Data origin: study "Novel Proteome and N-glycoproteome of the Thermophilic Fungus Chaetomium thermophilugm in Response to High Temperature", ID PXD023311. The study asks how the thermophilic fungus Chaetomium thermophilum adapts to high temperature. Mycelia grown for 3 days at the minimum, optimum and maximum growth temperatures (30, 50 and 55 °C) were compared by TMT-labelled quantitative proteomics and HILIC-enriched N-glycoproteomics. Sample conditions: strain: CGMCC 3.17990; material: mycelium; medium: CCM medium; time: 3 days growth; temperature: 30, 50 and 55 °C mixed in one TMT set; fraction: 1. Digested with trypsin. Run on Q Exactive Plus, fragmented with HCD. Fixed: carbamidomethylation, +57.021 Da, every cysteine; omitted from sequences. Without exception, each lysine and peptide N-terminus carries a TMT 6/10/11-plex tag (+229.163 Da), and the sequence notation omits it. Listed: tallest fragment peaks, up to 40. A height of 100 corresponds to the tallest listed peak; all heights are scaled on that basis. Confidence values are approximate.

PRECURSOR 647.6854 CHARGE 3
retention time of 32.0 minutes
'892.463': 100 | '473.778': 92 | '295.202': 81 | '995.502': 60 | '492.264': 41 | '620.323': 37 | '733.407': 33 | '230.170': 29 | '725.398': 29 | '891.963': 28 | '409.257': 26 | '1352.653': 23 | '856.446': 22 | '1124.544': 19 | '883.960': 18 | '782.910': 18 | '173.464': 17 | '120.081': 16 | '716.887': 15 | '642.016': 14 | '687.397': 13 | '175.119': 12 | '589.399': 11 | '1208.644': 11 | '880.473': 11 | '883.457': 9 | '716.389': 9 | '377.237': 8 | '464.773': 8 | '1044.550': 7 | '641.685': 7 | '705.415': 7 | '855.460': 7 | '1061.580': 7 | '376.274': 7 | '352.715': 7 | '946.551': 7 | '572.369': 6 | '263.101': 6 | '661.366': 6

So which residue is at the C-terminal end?
R (arginine).

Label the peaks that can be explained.
m/z 120.081: F immonium
m/z 175.119: y1
m/z 230.170: cleaved tag
m/z 263.101: FD internal
m/z 295.202: y3++
m/z 352.715: y4++
m/z 377.237: b1
m/z 409.257: y5++
m/z 464.773: y6-H2O++
m/z 473.778: y6++
m/z 492.264: b2
m/z 572.369: y3-NH3
m/z 589.399: y3
m/z 620.323: b3
m/z 641.685: p-H2O+++
m/z 642.016: p-NH3+++
m/z 661.366: y9++
m/z 687.397: y4-NH3
m/z 705.415: a4
m/z 716.887: y10-NH3++
m/z 725.398: y10++
m/z 733.407: b4
m/z 782.910: y11++
m/z 855.460: b10++
m/z 880.473: b5
m/z 946.551: y6
m/z 995.502: b6
m/z 1044.550: y7-NH3
m/z 1061.580: y7
m/z 1124.544: b7
m/z 1208.644: y8
m/z 1352.653: b9

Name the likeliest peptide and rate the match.
FDQLFDELDKGR - 99%

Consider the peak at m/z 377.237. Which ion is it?
Ion b1 is the peak at m/z 377.237: the first residue (F), charge 1+.

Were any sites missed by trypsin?
The number of missed sites is 1: after K10.

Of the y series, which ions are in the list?
y1, y3, y4, y5, y6, y7, y8, y9, y10 and y11.

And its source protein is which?
Putative calcium ion binding protein (CTHT_0015240, G0S1Y0, Chaetomium thermophilum), residues 299 to 310.